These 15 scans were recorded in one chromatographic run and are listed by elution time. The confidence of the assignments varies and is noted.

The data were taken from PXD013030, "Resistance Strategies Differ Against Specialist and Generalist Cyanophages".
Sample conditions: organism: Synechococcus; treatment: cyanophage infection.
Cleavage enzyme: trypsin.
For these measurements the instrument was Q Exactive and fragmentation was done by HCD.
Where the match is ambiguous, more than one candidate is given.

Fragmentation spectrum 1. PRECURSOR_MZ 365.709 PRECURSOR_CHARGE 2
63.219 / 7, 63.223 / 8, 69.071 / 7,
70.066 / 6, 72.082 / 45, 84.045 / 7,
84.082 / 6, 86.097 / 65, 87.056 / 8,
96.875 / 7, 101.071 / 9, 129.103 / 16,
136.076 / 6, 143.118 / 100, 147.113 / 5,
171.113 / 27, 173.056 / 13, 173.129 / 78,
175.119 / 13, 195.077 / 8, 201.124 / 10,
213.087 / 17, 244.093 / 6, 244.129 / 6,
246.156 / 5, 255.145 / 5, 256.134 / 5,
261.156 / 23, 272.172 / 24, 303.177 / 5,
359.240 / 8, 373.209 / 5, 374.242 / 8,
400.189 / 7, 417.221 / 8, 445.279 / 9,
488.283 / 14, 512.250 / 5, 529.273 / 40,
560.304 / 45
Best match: AVDAINK
Est. probability: 0.99
Theoretical neutral mass: 729.4021 Da | Backbone bonds with an ion: 5 of 6
Labelled peaks: 72.082 Imm-V; 84.082 Imm-K-NH3; 86.097 Imm-L/I; 87.056 Imm-N; 129.103 y1-H2O; 143.118 a2; 147.113 y1; 171.113 b2; 244.129 y2-NH3; 261.156 y2; 374.242 y3; 445.279 y4; 560.304 y5

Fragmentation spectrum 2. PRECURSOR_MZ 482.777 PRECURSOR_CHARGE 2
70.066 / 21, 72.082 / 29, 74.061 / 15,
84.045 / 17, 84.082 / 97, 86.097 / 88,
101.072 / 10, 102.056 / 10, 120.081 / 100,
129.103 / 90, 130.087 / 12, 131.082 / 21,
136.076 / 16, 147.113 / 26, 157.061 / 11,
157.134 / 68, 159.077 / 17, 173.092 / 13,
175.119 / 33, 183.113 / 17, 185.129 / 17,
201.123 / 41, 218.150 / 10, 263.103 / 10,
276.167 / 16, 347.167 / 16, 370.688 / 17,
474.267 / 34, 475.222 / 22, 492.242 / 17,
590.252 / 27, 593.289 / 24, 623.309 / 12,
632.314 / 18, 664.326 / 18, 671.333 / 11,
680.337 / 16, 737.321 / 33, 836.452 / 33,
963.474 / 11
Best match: KGAIEFTAK
Est. probability: 0.70
Labelled peaks: 74.061 Imm-T; 84.045 Imm-E-H2O; 84.082 Imm-K-NH3; 86.097 Imm-L/I; 102.056 Imm-E; 120.081 Imm-F; 129.103 y1-H2O; 130.087 y1-NH3; 147.113 y1; 201.123 y2-NH3; 218.150 y2; 474.267 parent-NH3^2+; 836.452 y8

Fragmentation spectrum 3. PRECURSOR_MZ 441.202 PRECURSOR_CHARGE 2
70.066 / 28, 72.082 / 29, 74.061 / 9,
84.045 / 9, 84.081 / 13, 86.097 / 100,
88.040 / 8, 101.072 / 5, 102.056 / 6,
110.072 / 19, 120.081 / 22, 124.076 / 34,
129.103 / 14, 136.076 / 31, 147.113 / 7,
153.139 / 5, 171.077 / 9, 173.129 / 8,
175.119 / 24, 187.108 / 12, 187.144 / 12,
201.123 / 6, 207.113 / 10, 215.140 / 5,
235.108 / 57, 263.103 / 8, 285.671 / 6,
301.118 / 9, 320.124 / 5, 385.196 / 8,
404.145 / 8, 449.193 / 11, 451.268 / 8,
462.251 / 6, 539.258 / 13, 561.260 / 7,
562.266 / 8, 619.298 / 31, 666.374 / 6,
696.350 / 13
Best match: unknown

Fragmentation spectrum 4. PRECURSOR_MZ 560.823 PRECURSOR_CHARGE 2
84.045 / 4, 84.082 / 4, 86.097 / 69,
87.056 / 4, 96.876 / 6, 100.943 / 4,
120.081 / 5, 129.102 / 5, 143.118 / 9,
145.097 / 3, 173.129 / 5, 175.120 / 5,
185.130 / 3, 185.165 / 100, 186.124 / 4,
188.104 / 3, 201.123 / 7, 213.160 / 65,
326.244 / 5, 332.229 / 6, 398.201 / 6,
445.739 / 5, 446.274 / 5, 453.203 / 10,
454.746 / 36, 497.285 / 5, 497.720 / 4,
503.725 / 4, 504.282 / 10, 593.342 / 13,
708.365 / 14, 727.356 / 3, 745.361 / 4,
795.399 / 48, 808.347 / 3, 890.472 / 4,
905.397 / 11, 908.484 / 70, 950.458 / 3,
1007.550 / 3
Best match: LVLSDFNK(cam)K
Est. probability: 0.70
Labelled peaks: 84.082 Imm-K-NH3; 86.097 Imm-L/I; 87.056 Imm-N; 120.081 Imm-F; 129.102 y1-H2O; 173.129 int LS-CO; 185.165 a2; 201.123 int LS; 213.160 b2; 326.244 b3; 332.229 y2; 398.201 y6^2+; 445.739 y7-H2O^2+; 446.274 y3; 454.746 y7^2+; 504.282 y8^2+; 593.342 y4; 708.365 y5; 795.399 y6; 890.472 y7-H2O; 908.484 y7; 1007.550 y8

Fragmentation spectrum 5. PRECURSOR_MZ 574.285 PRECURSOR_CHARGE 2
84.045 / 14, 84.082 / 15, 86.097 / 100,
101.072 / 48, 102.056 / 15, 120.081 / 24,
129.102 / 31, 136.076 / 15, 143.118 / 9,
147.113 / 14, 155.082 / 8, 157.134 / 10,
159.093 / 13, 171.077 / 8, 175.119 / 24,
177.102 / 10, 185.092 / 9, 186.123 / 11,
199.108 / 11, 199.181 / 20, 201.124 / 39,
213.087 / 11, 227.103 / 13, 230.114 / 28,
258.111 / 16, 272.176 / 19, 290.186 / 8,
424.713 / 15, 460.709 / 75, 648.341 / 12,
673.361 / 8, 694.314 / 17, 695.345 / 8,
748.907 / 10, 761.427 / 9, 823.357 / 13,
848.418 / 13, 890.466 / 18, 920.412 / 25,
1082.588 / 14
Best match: (cam)-AEELMAAVEK
Est. probability: 0.25
Next best: AE(cam)ELMAAVEK 0.10
Positional isomers that this scan does not fully resolve.
Labelled peaks (best match): 84.045 Imm-E-H2O; 84.082 Imm-K-NH3; 86.097 Imm-L/I; 101.072 a1; 102.056 Imm-E; 129.102 y1-H2O; 147.113 y1; 230.114 a2; 258.111 b2; 648.341 y6; 761.427 y7; 890.466 y8

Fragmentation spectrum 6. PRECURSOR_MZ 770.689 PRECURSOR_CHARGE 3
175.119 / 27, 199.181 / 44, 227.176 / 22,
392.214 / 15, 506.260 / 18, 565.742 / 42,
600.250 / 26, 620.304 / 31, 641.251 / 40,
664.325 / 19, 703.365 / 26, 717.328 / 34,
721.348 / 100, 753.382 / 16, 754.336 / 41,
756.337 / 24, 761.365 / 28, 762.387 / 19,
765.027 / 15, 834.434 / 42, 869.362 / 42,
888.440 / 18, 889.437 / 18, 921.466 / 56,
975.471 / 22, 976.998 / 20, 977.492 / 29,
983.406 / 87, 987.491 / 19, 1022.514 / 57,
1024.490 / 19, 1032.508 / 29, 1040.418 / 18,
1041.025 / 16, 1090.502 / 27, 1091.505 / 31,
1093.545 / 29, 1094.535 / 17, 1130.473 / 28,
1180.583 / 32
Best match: no confident match

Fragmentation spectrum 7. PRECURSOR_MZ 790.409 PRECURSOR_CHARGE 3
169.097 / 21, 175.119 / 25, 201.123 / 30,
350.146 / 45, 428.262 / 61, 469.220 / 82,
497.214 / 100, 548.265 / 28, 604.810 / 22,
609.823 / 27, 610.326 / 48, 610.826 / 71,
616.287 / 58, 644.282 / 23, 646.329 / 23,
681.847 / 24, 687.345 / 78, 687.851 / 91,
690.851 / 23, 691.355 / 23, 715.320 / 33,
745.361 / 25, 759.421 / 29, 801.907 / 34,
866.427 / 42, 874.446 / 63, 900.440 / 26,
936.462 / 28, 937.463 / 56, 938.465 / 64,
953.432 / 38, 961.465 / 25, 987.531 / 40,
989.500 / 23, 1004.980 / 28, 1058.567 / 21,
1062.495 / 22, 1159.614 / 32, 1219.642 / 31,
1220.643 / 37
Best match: KSVHEPMQTGITAIDAM(ox)IPVGR as its M+2 isotope
Est. probability: 0.90
Theoretical neutral mass: 2366.2086 Da | Backbone bonds with an ion: 9 of 21
Labelled peaks: 175.119 y1; 428.262 y4; 548.265 b10^2+; 604.810 b11^2+; 646.329 b12-H2O^2+; 681.847 b13-H2O^2+; 690.851 b13^2+; 691.355 b13^2+ 13C; 759.421 y7; 874.446 y8; 937.463 b8; 938.465 b8 13C; 987.531 y9; 1058.567 y10; 1159.614 y11

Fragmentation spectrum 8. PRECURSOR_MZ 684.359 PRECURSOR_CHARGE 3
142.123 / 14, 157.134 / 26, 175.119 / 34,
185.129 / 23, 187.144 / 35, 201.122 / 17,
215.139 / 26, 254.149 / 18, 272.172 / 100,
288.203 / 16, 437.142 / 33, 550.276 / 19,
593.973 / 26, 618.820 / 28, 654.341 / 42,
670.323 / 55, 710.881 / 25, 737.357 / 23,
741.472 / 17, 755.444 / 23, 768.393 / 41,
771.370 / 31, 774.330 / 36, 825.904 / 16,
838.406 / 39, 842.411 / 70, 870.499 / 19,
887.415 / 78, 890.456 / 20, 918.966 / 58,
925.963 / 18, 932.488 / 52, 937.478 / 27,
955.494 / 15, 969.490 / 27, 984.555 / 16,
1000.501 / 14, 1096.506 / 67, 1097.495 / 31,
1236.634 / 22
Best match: ITGPFDLAGGK(cam)VTGTEQFR
Est. probability: 0.70
Labelled peaks: 175.119 y1; 187.144 a2; 215.139 b2; 254.149 b3-H2O; 593.973 y16^3+; 618.820 y11^2+; 654.341 y12^2+; 710.881 y13^2+; 737.357 y6; 768.393 y14^2+; 838.406 y7; 890.456 y16^2+; 918.966 y17^2+; 937.478 y8; 969.490 y18^2+; 1236.634 y11

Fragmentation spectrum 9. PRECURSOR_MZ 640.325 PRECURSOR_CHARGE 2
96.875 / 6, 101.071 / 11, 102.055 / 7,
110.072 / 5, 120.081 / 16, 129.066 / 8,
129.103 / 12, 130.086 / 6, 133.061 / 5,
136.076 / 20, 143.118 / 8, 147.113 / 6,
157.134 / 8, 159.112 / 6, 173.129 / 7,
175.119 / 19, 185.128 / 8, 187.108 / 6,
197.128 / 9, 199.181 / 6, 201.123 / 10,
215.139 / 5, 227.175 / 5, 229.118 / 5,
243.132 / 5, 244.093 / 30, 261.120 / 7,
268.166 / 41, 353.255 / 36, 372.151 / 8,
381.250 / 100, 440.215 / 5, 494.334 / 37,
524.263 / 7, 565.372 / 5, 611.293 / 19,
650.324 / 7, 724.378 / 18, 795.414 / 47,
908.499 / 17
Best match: GADQIALSYWR
Est. probability: 0.99
Theoretical neutral mass: 1278.6357 Da | Backbone bonds with an ion: 8 of 10
Labelled peaks: 101.071 a2; 129.066 b2; 136.076 Imm-Y; 175.119 y1; 244.093 b3; 372.151 b4; 524.263 y3; 611.293 y4; 724.378 y5; 795.414 y6; 908.499 y7

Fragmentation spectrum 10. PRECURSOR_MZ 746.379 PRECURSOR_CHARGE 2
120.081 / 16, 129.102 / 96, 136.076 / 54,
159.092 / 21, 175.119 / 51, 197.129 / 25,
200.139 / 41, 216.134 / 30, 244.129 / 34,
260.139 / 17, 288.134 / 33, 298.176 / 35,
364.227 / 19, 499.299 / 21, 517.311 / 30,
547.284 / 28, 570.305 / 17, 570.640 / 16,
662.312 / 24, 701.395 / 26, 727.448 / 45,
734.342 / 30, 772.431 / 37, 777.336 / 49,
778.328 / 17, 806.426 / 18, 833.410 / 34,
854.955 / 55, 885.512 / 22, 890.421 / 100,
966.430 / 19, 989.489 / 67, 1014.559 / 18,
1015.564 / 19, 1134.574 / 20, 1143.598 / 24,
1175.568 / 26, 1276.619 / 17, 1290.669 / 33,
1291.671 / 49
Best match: LTTWVIDDGSLDR as its M+1 isotope
Est. probability: 0.99
Theoretical neutral mass: 1489.7413 Da | Backbone bonds with an ion: 8 of 12
Labelled peaks: 159.092 Imm-W; 175.119 y1; 197.129 b2-H2O; 298.176 b3-H2O; 547.284 y5; 662.312 y6; 777.336 y7; 890.421 y8; 989.489 y9; 1175.568 y10; 1276.619 y11

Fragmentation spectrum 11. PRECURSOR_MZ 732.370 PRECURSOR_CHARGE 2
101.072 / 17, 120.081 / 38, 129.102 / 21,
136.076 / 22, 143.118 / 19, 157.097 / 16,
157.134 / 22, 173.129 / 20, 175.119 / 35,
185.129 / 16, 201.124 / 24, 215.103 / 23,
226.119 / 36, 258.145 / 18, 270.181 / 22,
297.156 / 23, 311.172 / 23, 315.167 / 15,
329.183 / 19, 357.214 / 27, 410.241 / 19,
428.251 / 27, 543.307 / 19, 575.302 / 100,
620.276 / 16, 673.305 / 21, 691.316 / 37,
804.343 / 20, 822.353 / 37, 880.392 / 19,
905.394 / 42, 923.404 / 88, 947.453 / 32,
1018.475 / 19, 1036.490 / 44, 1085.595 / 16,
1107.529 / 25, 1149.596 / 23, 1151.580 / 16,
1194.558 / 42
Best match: VGLSALTM(ox)AEH(ox)FR
Est. probability: 0.70
Labelled peaks: 120.081 Imm-F; 129.102 a2; 157.097 b2; 157.134 int AL-CO; 173.129 int LS-CO; 175.119 y1; 185.129 int AL; 201.124 int LS; 258.145 int GLS; 270.181 b3; 329.183 int GLSA; 357.214 b4; 410.241 b5-H2O; 428.251 b5; 804.343 y6-H2O; 822.353 y6; 905.394 y7-H2O; 923.404 y7; 1018.475 y8-H2O; 1036.490 y8; 1107.529 y9; 1194.558 y10

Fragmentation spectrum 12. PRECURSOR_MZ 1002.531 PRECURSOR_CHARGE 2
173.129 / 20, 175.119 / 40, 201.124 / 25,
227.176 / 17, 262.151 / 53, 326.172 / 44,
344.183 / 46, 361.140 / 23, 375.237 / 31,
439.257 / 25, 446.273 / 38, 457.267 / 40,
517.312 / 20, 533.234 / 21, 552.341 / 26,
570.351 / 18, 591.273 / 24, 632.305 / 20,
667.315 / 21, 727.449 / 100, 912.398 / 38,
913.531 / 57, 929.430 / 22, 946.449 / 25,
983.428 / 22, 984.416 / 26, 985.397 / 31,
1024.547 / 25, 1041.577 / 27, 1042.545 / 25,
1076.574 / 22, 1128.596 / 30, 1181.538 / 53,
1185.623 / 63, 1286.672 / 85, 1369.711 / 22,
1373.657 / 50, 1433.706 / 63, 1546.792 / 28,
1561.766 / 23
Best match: ETLLLM(ox)TGSQGEPLAALSR as its M+1 isotope
Est. probability: 0.99
Theoretical neutral mass: 2002.0405 Da | Backbone bonds with an ion: 14 of 18
Labelled peaks: 173.129 int LS-CO; 175.119 y1; 201.124 int LS; 227.176 int LL; 262.151 y2; 326.172 b3-H2O; 344.183 b3; 375.237 y3; 439.257 b4-H2O; 446.273 y4; 457.267 b4; 517.312 y5; 552.341 b5-H2O; 570.351 b5; 727.449 y7; 1024.547 y10-NH3; 1041.577 y10; 1128.596 y11; 1185.623 y12; 1286.672 y13; 1369.711 y14-CH4SO; 1373.657 b13; 1433.706 y14; 1546.792 y15

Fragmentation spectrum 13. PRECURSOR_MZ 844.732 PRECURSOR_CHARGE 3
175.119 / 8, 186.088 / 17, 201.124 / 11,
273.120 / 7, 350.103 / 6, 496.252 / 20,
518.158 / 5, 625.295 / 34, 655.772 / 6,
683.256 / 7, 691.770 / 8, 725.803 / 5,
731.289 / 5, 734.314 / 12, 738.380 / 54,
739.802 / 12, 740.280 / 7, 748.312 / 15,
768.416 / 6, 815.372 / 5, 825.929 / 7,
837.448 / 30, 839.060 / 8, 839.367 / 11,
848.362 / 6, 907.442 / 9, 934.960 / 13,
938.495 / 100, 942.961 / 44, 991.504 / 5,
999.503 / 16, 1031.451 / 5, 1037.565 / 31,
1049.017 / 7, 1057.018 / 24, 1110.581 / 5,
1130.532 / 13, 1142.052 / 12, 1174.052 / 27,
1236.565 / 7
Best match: ANSM(diox)DIAM(ox)DRDNLVTVIESAYR
Est. probability: 0.90
Theoretical neutral mass: 2531.1632 Da | Backbone bonds with an ion: 15 of 21
Labelled peaks: 175.119 y1; 186.088 b2; 201.124 int VT; 273.120 b3; 496.252 y4; 625.295 y5; 683.256 b12-NH3^2+; 691.770 b12^2+; 738.380 y6; 739.802 b13-NH3^2+; 748.312 b13^2+; 768.416 y13^2+; 825.929 y14^2+; 837.448 y7; 839.060 parent-NH3^3+; 839.367 b15-H2O^2+; 934.960 y16^2+; 938.495 y8; 991.504 y17^2+; 1037.565 y9; 1049.017 y18^2+; 1130.532 y19^2+; 1142.052 y20-CH4SO^2+; 1174.052 y20^2+

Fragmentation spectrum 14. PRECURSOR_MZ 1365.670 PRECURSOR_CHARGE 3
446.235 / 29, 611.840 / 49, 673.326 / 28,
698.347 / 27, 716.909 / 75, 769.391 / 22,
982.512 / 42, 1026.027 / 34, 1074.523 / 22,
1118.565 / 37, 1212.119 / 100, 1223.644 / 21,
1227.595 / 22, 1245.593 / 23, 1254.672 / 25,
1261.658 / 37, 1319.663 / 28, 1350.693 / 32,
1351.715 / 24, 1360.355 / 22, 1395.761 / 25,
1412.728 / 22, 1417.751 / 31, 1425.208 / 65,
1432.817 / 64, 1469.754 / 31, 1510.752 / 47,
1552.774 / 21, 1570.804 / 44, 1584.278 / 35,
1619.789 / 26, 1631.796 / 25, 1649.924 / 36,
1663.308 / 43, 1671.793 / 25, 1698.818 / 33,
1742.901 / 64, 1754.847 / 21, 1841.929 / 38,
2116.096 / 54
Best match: ALEGAQQASAFGNPDDVPQFSPM(ox)ATDPLPQLDRPLMPR as its M+1 isotope
Est. probability: 0.85
Theoretical neutral mass: 4092.9674 Da | Backbone bonds with an ion: 12 of 37
Labelled peaks: 611.840 y10^2+; 698.347 b7; 716.909 y12^2+; 769.391 b8; 982.512 y17^2+; 1026.027 y18^2+; 1074.523 b11; 1212.119 y21^2+; 1227.595 b13-H2O; 1245.593 b13; 1261.658 y22^2+; 1425.208 y25^2+; 1432.817 y12; 1510.752 y27^2+; 1584.278 y28^2+; 1619.789 y29^2+; 1663.308 y30^2+; 1671.793 b17; 1698.818 y31^2+

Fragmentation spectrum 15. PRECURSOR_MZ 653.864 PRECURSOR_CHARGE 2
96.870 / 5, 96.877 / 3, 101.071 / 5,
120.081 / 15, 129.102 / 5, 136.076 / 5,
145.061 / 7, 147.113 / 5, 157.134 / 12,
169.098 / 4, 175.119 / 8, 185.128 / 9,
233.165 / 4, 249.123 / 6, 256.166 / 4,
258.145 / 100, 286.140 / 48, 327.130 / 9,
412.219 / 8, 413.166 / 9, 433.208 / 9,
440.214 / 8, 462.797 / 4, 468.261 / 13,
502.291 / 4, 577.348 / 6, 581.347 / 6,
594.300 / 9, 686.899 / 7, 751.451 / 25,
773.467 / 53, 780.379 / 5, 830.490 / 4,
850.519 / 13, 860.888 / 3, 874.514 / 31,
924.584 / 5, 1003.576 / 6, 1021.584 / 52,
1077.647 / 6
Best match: (cam)-DLFTPVFAIAR
Est. probability: 0.40
Next best: D(cam)LFTPVFAIAR 0.25
Positional isomers that this scan does not fully resolve.
Labelled peaks (best match): 120.081 Imm-F; 145.061 a1; 157.134 int AI-CO; 175.119 y1; 185.128 int AI; 249.123 int FT; 256.166 int AIA; 258.145 a2; 286.140 b2; 433.208 b3; 502.291 y9-H2O^2+; 577.348 y5; 773.467 y7; 874.514 y8; 1003.576 y9-H2O; 1021.584 y9